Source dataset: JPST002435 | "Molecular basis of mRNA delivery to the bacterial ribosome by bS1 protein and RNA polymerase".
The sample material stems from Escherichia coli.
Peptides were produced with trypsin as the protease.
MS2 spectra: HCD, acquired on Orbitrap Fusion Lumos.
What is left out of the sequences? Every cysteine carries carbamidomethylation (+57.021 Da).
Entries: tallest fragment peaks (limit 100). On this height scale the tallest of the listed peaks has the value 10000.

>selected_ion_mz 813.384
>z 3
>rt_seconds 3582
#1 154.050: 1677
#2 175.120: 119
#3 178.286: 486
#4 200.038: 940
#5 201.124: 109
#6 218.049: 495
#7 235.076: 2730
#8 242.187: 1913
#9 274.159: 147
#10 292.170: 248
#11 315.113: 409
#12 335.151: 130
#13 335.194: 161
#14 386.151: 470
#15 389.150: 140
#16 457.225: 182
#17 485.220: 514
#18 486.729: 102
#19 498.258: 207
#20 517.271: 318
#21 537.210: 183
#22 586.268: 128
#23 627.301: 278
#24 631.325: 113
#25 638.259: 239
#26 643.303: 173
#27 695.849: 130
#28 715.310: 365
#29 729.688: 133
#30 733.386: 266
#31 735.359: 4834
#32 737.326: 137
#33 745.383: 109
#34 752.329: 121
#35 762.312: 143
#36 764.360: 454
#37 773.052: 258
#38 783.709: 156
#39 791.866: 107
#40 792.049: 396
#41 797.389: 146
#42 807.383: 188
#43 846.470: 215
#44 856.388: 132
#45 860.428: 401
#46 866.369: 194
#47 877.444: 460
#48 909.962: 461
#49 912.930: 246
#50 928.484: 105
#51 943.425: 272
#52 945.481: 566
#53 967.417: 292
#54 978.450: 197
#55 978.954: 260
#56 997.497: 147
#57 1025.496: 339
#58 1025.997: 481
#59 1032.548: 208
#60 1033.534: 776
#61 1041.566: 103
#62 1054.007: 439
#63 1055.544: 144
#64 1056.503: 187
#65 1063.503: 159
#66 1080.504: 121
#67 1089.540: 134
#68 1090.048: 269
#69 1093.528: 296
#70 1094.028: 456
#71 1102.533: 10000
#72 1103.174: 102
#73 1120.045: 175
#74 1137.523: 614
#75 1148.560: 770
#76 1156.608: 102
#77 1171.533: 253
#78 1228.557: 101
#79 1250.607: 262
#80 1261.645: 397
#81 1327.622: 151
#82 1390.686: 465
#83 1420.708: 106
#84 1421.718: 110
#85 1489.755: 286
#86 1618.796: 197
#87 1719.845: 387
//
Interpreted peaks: 335.19 (y3+); 498.26 (y4+); 627.30 (y5+); 764.36 (y6+); 877.44 (y7+); 1033.53 (y9+); 517.27 (y9++); 1148.56 (y10+); 1261.65 (y11+); 631.33 (y11++); 1390.69 (y12+); 695.85 (y12++); 1489.76 (y13+); 745.38 (y13++); 1618.80 (y14+); 1719.85 (y15+); 860.43 (y15++); 909.96 (y16++); 945.48 (y17++); 1025.50 (y18++); 1054.01 (y19++); 1102.53 (y20++); 735.36 (y20+++); 235.08 (b2+); 389.15 (b4+); 1093.53 (y20-H2O++); 1094.03 (y20-NH3++); 792.05 (precursor-CH4SO+++); 807.38 (precursor-H2O+++); 201.12 (internal-VT); 315.11 (internal-PGC); 386.15 (internal-PGCA); 485.22 (internal-PGCAV); 586.27 (internal-PGCAVT); 1026.00 (y18++ M+1)
Best hit: SM(ox)PGCAVTEVEIDGVLHEYSTK
Probability correct: 0.99
Molecular formula: C103H164N26O38S2; Calculated mass: 2437.1141 Da; Protein's organism: Escherichia coli; Observed mass: 2437.130 Da; Specificity: one end was not made by the enzyme; Order not shown by the fragments: S1-M2, G14-V15, S20-K22